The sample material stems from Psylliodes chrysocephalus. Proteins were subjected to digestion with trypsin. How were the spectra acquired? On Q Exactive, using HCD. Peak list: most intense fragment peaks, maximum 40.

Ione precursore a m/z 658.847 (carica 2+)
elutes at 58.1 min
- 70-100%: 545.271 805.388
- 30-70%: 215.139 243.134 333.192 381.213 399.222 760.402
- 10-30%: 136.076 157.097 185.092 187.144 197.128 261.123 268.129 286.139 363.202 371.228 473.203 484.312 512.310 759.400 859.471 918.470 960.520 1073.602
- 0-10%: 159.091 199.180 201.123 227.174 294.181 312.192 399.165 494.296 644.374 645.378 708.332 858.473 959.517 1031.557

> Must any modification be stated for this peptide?
No, nothing to report.

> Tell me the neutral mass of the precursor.
It is 1315.679 Da, since (m/z − 1.00728) × 2 gives that value.

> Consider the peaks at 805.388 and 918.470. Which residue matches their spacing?
The two peaks differ by 113.082; this matches leucine or isoleucine (L/I), residue mass 113.084.

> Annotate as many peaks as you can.
333.19: y2
545.27: y4
708.33: y5
805.39: y6
918.47: y7
1031.56: y8
185.09: b2
286.14: b3
399.22: b4
512.31: b5
268.13: b3-H2O
381.21: b4-H2O
494.30: b5-H2O
157.10: a2
371.23: a4
484.31: a5
187.14: TL-CO internal
197.13: TL-H2O internal
199.18: LI-CO internal
215.14: TL internal
227.17: LI internal
261.12: PY internal
294.18: PTL-H2O internal
312.19: PTL internal
399.17: PDW internal
473.20: PYPD internal
136.08: immonium Y
159.09: immonium W

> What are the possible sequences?
1. SPTLIPYPDWK (prob. 0.99)

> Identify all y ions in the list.
y2, y4, y5, y6, y7 and y8.

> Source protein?
Yellow-c (PSYICH_LOCUS15065, A0A9P0D719), residues 91 to 101.

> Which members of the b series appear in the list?
b2, b3, b4 and b5.

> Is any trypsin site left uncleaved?
None present.